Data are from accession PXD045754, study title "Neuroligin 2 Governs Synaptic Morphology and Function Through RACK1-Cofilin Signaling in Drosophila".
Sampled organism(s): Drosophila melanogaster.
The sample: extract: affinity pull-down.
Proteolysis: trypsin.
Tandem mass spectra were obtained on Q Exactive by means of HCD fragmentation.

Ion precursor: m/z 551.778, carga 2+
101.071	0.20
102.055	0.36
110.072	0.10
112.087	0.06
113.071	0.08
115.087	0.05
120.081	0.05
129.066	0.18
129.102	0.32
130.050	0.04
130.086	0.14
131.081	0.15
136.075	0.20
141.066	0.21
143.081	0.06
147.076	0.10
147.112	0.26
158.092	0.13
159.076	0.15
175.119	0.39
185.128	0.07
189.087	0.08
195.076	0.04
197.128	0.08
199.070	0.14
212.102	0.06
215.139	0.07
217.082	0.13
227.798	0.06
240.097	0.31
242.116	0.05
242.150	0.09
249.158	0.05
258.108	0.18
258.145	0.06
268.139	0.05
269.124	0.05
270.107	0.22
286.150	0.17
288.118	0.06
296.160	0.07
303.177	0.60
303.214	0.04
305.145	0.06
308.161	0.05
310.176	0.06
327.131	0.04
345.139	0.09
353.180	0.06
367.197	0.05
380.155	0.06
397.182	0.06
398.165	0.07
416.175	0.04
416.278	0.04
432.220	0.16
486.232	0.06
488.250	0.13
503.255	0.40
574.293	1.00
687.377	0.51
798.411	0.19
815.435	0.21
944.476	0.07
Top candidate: ASEQLAAEQR (99%)
Formula: C44H75N15O18; Calculated mass: 1101.5415 Da; Bonds covered: 8 of 9
Identified fragments:
101.071	0.20 = imm(Q)
102.055	0.36 = imm(E)
110.072	0.10 = ?
112.087	0.06 = imm(R-NH3)
113.071	0.08 = ?
115.087	0.05 = int. AA-CO
120.081	0.05 = ?
129.066	0.18 = ?
129.102	0.32 = ?
130.050	0.04 = ?
130.086	0.14 = ?
131.081	0.15 = a2
136.075	0.20 = ?
141.066	0.21 = b2-H2O
143.081	0.06 = int. AA
147.076	0.10 = ?
147.112	0.26 = ?
158.092	0.13 = y1-NH3
159.076	0.15 = b2
175.119	0.39 = y1
185.128	0.07 = int. LA
189.087	0.08 = int. SE-CO
195.076	0.04 = ?
197.128	0.08 = ?
199.070	0.14 = int. SE-H2O
212.102	0.06 = ?
215.139	0.07 = ?
217.082	0.13 = int. SE
227.798	0.06 = ?
240.097	0.31 = int. EQ-H2O
242.116	0.05 = ?
242.150	0.09 = int. QL
249.158	0.05 = ?
258.108	0.18 = int. EQ
258.145	0.06 = ?
268.139	0.05 = ?
269.124	0.05 = ?
270.107	0.22 = b3-H2O
286.150	0.17 = y2-NH3
288.118	0.06 = b3
296.160	0.07 = ?
303.177	0.60 = y2
303.214	0.04 = ?
305.145	0.06 = ?
308.161	0.05 = ?
310.176	0.06 = ?
327.131	0.04 = int. SEQ-H2O
345.139	0.09 = int. SEQ
353.180	0.06 = ?
367.197	0.05 = ?
380.155	0.06 = ?
397.182	0.06 = ?
398.165	0.07 = b4-H2O
416.175	0.04 = b4
416.278	0.04 = ?
432.220	0.16 = y3
486.232	0.06 = y4-NH3
488.250	0.13 = ?
503.255	0.40 = y4
574.293	1.00 = y5
687.377	0.51 = y6
798.411	0.19 = y7-NH3
815.435	0.21 = y7
944.476	0.07 = y8